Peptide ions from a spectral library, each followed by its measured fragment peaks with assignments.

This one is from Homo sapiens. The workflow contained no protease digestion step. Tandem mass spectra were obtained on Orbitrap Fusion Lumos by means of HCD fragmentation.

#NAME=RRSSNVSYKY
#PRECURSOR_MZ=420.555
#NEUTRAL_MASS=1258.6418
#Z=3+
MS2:
110.072[6]
120.081[18]
129.102[100]
136.076[73] <Y immonium>
165.055[26]
166.086[9]
182.081[33] <y1+>
301.162[10] <b5++>
310.174[5] <y2+>
336.698[15]
350.696[11] <b6++>
365.534[5]
366.200[11]
379.207[6]
380.214[18]
382.242[14]
385.207[13] <b7-H2O++>
394.212[64] <b7++>
396.194[6]
404.240[5]
405.219[6]
414.880[12] <precursor-NH3+++>
432.235[9]
452.739[9]
461.746[60]
466.738[8] <b8-H2O++>
475.744[32] <b8++>
484.258[18]
484.753[14]
496.279[8]
531.280[7] <b9-NH3++>
539.791[59] <b9++>
548.797[27]
555.808[6]
584.290[10] <b5-NH3+>
752.379[5]
769.406[15] <b7-H2O+>
770.396[11] <b7-NH3+>
905.465[6]
933.455[8] <b8-NH3+>
Estimated confidence: confident